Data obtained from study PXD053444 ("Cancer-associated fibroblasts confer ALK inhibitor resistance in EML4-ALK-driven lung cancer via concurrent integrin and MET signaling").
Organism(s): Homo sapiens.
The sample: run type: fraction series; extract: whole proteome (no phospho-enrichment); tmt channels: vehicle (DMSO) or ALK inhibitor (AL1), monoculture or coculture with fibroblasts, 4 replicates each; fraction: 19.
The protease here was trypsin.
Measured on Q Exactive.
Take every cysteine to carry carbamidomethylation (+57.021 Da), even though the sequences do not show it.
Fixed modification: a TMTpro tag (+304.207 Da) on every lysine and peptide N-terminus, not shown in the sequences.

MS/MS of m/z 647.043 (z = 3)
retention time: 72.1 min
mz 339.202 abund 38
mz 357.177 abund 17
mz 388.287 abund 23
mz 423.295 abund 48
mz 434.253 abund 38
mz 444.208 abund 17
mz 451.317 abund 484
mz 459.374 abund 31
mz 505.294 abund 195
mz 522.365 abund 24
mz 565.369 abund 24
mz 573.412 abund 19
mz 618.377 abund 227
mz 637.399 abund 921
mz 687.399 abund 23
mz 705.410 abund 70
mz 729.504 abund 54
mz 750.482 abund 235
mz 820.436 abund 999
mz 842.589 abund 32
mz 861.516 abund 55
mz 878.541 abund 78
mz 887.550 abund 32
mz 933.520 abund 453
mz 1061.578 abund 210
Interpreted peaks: 451.317 y1, 637.399 y2, 750.482 y3, 878.541 y4, 434.253 b1, 505.294 b2, 618.377 b3, 705.410 b4, 820.436 b5, 933.520 b6, 1061.578 b7, 861.516 y4-NH3, 687.399 b4-H2O, 357.177 int. DLQ, 444.208 int. SDLQ
Top candidate: EAISDLQQLWK
Assignment confidence: 0.99
Modified residues: only the fixed ones; Formula: C76[13C]14H145N17[15N]4O25; Share of listed intensity explained: 93%; Cleavages seen: 10 of 10; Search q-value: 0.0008; Protein match: Signal recognition particle subunit SRP72 (SRP72, O76094); Observed mass: 1938.107 Da; Residues the ladder does not order: none